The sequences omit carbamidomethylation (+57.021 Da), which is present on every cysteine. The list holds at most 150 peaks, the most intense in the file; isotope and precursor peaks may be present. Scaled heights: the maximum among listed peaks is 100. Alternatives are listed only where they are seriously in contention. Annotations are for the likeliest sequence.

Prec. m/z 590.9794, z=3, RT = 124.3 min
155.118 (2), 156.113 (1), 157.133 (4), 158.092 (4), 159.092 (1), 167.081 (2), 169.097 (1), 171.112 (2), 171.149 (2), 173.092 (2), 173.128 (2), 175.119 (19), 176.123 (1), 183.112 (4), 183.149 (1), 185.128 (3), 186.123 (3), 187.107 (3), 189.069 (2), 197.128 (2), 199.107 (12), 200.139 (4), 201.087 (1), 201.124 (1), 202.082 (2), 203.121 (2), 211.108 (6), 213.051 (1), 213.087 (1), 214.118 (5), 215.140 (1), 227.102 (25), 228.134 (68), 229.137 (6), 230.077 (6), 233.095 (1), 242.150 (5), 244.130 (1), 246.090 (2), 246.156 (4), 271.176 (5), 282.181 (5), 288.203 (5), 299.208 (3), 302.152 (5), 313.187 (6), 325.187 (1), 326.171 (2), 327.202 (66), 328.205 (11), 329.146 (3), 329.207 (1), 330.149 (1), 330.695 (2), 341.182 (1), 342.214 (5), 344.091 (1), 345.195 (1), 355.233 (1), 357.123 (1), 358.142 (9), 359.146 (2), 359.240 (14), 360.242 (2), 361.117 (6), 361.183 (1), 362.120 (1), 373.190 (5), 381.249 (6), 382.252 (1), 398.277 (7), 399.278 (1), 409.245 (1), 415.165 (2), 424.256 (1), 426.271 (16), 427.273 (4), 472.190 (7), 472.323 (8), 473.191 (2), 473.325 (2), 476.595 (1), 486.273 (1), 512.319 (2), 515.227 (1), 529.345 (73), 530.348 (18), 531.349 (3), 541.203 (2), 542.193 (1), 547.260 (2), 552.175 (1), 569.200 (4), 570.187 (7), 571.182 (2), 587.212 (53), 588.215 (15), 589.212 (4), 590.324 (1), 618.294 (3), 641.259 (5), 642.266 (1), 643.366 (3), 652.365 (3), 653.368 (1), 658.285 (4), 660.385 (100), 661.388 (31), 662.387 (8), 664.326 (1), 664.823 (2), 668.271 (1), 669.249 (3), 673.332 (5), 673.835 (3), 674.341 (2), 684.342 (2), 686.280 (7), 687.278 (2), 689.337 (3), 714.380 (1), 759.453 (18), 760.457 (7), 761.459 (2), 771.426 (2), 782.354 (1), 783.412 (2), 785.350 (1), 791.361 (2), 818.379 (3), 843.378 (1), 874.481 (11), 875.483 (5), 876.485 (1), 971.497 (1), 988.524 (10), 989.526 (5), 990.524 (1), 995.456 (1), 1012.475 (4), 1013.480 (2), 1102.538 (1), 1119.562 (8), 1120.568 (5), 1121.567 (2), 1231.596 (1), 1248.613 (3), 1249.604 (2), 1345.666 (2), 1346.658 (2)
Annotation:
m/z 157.13: int. LA-CO
m/z 158.09: y1-NH3
m/z 171.11: int. GL
m/z 175.12: y1
m/z 176.12: y1 M+1
m/z 185.13: int. LA
m/z 186.12: int. NV-CO
m/z 189.07: int. MG
m/z 197.13: int. VP
m/z 199.11: int. PE-CO
m/z 200.14: a2
m/z 202.08: int. ND-CO
m/z 211.11: b2-NH3
m/z 214.12: int. NV
m/z 227.10: int. PE
m/z 228.13: b2
m/z 229.14: b2 M+1
m/z 230.08: int. ND
m/z 242.15: int. GLA
m/z 246.09: int. MN
m/z 271.18: y2-NH3
m/z 288.20: y2
m/z 299.21: a3
m/z 302.15: int. MGL
m/z 313.19: int. NVV
m/z 326.17: int. VPE
m/z 327.20: b3
m/z 328.21: b3 M+1
m/z 329.15: int. NDV
m/z 329.21: b3 M+2
m/z 330.15: int. NDV M+1
m/z 330.70: y6++
m/z 342.21: y3-NH3
m/z 355.23: int. GLAI
m/z 358.14: int. PEM
m/z 359.15: int. PEM M+1
m/z 359.24: y3
m/z 360.24: y3 M+1
m/z 361.12: int. MND
m/z 362.12: int. MND M+1
m/z 373.19: int. MGLA
m/z 398.28: a4
m/z 399.28: a4 M+1
m/z 409.25: b4-NH3
m/z 426.27: b4
m/z 427.27: b4 M+1
m/z 472.32: y4
m/z 473.33: y4 M+1
m/z 512.32: y5-NH3
m/z 529.35: y5
m/z 530.35: y5 M+1
m/z 531.35: y5 M+2
m/z 587.21: int. PEMND
m/z 588.22: int. PEMND M+1
m/z 652.37: b6
m/z 653.37: b6 M+1
m/z 660.39: y6
m/z 661.39: y6 M+1
m/z 662.39: y6 M+2
m/z 664.33: y12-H2O++
m/z 664.82: y12-NH3++
m/z 673.33: y12++
m/z 673.84: y12++ M+1
m/z 674.34: y12++ M+2
m/z 686.28: int. PEMNDV
m/z 687.28: int. PEMNDV M+1
m/z 759.45: y7
m/z 760.46: y7 M+1
m/z 761.46: y7 M+2
m/z 783.41: b7
m/z 874.48: y8
m/z 875.48: y8 M+1
m/z 876.49: y8 M+2
m/z 971.50: y9-NH3
m/z 988.52: y9
m/z 989.53: y9 M+1
m/z 990.52: y9 M+2
m/z 995.46: b9-NH3
m/z 1012.48: b9
m/z 1013.48: b9 M+1
m/z 1102.54: y10-NH3
m/z 1119.56: y10
m/z 1120.57: y10 M+1
m/z 1121.57: y10 M+2
m/z 1248.61: y11
m/z 1345.67: y12
m/z 1346.66: y12 M+1
Ranking:
1. INVVPEMNDVMGLAIR [near certain, 99%]
Calculated mass: 1769.9168 Da
Explained intensity: 86%
Cleavages seen: 14 of 15
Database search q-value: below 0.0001
Protein: Putrescine-binding periplasmic protein (potD, Q5LT08)
Protein positions: 156-171
Species: Ruegeria pomeroyi

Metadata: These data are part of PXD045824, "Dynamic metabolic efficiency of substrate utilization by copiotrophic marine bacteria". Species listed for the study: Alteromonas macleodii and Ruegeria pomeroyi DSS-3. The sample: strain: DSS-3; material: cells; medium: glucose + acetate. The protein sample was treated with trypsin for digestion. What were the spectra measured on? Orbitrap Fusion.